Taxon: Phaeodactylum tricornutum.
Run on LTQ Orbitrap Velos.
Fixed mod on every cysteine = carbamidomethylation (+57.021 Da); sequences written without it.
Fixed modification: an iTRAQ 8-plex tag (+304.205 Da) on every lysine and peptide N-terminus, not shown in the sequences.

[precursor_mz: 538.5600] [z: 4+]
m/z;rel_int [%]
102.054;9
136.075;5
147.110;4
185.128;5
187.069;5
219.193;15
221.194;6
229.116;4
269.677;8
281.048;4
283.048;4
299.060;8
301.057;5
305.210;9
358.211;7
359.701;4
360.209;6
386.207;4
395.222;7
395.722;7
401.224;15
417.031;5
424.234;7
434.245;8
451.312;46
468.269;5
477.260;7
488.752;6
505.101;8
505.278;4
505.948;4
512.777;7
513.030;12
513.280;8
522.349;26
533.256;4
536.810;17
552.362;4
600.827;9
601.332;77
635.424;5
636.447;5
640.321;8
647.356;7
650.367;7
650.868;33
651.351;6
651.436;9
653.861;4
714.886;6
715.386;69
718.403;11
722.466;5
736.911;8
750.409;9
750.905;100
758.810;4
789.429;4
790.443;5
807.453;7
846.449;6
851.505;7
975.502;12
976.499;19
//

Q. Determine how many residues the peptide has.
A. Number of residues: 11.

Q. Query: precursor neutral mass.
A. 2150.211 Da = 4 × (m/z − 1.00728).

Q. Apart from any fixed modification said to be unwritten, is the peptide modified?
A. None to report.

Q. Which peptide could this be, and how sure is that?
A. YGDKEVEAISK
Estimated probability: 0.90

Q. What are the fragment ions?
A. 750.905 is b8++, 601.332 is b5++, 715.386 is b7++, 451.312 is y1+, 650.868 is b6++, 536.810 is b4++, 102.054 is imm(E), 305.210 is whole tag, 651.436 is y3+, 640.321 is b3+, 269.677 is y2++, 851.505 is y5+, 807.453 is b9++, 722.466 is y4+, 185.128 is internal-AI, 136.075 is imm(Y), 468.269 is b1+, 229.116 is internal-EV

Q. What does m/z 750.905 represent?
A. The signal at m/z 750.905 corresponds to b8++, namely the first 8 residues (YGDKEVEA), charge 2+.